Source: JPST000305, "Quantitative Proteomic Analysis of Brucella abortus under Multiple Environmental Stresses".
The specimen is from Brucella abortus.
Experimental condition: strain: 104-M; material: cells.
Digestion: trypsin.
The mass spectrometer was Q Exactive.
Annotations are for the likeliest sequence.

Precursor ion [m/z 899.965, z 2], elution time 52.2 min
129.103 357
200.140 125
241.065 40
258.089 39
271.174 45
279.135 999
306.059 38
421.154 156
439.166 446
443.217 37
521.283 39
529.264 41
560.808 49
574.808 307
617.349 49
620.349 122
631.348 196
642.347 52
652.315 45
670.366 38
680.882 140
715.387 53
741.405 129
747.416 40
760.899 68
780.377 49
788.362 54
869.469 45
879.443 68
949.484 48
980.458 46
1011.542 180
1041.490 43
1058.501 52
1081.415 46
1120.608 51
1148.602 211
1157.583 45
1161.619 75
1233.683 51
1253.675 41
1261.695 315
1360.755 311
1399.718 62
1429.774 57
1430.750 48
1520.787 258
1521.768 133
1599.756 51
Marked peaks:
b2	200.140
C[Carbamidomethyl]P internal	258.089
b3	271.174
y2	279.135
y3-H2O	421.154
y3	439.166
AEEL internal	443.217
b5	529.264
b11²⁺	574.808
b12²⁺	631.348
b6	642.347
b13²⁺	680.882
b7	741.405
b14²⁺	760.899
y6	788.362
b8	869.469
b10	1011.542
y9-NH3	1041.490
y9	1058.501
a11	1120.608
b11	1148.602
y10	1157.583
b12	1261.695
b13	1360.755
y12	1399.718
b14	1520.787
y14	1599.756
Sequences that fit: {"AKAEELVQAAHIVC[Carbamidomethyl]PY": "99%"}
PTMs: carbamidomethylation on C14; Monoisotopic mass: 1797.9084 Da; Explained intensity: 74%; Bonds covered: 12 of 15; Organism: Brucella abortus; Measured neutral mass: 1797.915 Da; Specificity: one end was not made by the enzyme; Stretches of unproven order: A1-K2, P15-Y16